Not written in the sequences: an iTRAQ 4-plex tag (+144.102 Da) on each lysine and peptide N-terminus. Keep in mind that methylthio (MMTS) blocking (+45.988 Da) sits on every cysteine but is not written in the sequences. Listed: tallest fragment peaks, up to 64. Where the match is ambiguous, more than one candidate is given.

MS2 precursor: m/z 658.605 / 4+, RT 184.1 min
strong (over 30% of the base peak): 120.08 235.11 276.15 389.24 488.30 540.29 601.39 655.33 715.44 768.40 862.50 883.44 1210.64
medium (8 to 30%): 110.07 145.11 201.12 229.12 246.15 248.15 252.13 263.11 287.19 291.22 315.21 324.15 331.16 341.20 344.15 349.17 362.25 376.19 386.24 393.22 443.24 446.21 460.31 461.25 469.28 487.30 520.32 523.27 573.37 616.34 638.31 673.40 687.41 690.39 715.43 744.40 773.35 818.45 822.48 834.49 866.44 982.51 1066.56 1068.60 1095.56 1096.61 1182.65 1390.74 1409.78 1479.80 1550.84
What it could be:
1. MLVINFPHNPTAAVVDLDFFAR [confident, 99%]
Modifications: only the fixed ones; Monoisotopic mass: 2630.3801 Da; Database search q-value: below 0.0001; Order taken from the database: P7-H8, P10-A12, A21-R22
Fragment matches:
  110.07 Imm-H
  120.08 Imm-F
  201.12 DL-CO internal
  229.12 DL internal
  246.15 y2
  248.15 a1
  276.15 b1
  344.15 DLD internal
  349.17 PHN internal
  376.19 y3-NH3
  389.24 b2
  460.31 a3
  488.30 b3
  523.27 y4-NH3
  540.29 y4
  601.39 b4
  655.33 y5
  715.43 b5
  768.40 y6
  862.50 b6
  883.44 y7
  982.51 y8
  1096.61 b8
  1182.65 a9
  1210.64 b9
  1390.74 b11-H2O
  1479.80 b12
  1550.84 b13

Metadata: The specimen is from Acidithiobacillus ferrooxidans ATCC 53993. Cells washed, sonicated; proteins precipitated, reduced (TCEP), alkylated (MMTS), trypsin-digested, iTRAQ 4-plex labelled (114 control, 115 adapted 100 mM CdSO4, 116 75 mM CdSO4 shock), pooled; nanoLC C18 250 min gradient, TripleTOF 5600 IDA. Sample details: strain: ATCC 53993; material: cells; itraq mix: control (114), adapted to 100 mM CdSO4 (115), 60 min shock in 75 mM CdSO4 (116). Digestion enzyme: trypsin. What were the spectra measured on? TripleTOF 5600.